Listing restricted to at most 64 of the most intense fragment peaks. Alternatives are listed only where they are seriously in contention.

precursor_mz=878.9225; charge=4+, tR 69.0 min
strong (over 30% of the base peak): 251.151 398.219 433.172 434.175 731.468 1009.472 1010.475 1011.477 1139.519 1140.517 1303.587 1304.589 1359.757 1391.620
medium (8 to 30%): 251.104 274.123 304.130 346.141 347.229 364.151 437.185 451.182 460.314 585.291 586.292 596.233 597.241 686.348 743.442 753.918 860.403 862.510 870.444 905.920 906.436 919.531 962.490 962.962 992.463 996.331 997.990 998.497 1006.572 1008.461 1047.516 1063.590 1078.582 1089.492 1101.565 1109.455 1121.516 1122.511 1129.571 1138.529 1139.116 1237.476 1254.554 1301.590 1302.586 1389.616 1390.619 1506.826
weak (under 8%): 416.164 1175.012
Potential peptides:
1) KESESC[+57.0215]DC[+57.0215]LQGFQLTH[+57.0215]SLGGGTGSGMGTLLISK (doubtful)
Observed mass: 3511.661 Da
Peaks accounted for:
mz,ion
347.229,y3
460.314,y4
731.468,y7
862.510,y8
919.531,y9
996.331,b8
1006.572,y10
1063.590,y11
1089.492,b18 2+
1101.565,y22-NH3 2+
1129.571,y23-H2O 2+
1175.012,b21 2+
1237.476,b10
1391.620,b26 2+

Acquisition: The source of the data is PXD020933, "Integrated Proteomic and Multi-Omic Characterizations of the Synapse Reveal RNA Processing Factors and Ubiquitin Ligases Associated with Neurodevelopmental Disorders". Species listed for the study: Homo sapiens and Mus musculus. Sample details: strain: hiPSC-derived induced neurons; material: induced neurons; time: 3 weeks; extract: postsynaptic density fraction. Digestion protease: trypsin. Spectra were recorded on Q Exactive using HCD fragmentation.